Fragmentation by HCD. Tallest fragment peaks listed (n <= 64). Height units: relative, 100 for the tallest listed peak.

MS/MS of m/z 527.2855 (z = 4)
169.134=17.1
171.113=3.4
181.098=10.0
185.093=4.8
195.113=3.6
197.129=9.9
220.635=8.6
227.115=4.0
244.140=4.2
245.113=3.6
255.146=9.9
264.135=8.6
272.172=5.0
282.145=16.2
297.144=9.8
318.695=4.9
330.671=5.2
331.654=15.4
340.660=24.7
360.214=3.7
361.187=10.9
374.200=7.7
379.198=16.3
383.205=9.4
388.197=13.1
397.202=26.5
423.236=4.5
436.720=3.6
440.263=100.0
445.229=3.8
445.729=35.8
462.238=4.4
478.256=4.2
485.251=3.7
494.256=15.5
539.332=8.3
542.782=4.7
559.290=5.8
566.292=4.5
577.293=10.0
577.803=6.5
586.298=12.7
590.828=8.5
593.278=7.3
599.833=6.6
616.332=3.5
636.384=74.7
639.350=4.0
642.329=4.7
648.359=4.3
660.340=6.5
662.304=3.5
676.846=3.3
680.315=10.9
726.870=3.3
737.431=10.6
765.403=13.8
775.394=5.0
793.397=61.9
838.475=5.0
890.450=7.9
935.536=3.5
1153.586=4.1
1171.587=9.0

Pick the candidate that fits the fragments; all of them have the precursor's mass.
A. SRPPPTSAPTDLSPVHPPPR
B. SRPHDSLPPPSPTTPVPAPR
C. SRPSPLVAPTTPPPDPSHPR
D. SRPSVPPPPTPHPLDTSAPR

Candidate B. Count the b and y ions that match: 2 for A, 23 for B, 3 for C and 2 for D.

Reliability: 0.99
Annotation:
272.172,y2
440.263,y4
220.635,y4^2
539.332,y5
636.384,y6
318.695,y6^2
737.431,y7
838.475,y8
935.536,y9
244.140,b2
478.256,b4
593.278,b5
297.144,b5^2
680.315,b6
340.660,b6^2
793.397,b7
397.202,b7^2
890.450,b8
445.729,b8^2
494.256,b9^2
542.782,b10^2
1171.587,b11
586.298,b11^2
255.146,y2-NH3
423.236,y4-NH3
360.214,y7-H2O^2
599.833,y12-H2O^2
648.359,y13-H2O^2
227.115,b2-NH3
662.304,b6-H2O
331.654,b6-H2O^2
775.394,b7-H2O
388.197,b7-H2O^2
436.720,b8-H2O^2
485.251,b9-H2O^2
1153.586,b11-H2O
577.293,b11-H2O^2
726.870,b14-H2O^2
765.403,a7
169.134,internal-PV-CO
185.093,internal-PS
195.113,internal-PP
197.129,internal-PV
264.135,internal-PPS-H2O
282.145,internal-PPS
379.198,internal-PPPS